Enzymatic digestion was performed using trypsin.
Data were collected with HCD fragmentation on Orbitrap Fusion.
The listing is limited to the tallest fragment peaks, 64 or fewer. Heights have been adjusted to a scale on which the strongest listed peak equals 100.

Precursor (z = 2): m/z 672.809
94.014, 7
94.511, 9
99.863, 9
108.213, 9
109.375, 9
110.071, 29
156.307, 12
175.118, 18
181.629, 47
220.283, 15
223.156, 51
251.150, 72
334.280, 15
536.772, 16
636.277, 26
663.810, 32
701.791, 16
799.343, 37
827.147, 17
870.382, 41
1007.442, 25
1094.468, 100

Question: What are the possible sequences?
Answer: HLSHAYGSMADR
Probability: 0.99
Runners-up: none

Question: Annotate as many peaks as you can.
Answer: 1094.468 is y10 | 251.150 is b2 | 223.156 is a2 | 870.382 is y8 | 799.343 is y7 | 663.810 is p-H2O++ | 110.071 is H immonium | 636.277 is y6 | 1007.442 is y9 | 175.118 is y1

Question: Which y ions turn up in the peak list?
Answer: y1, y6, y7, y8, y9 and y10.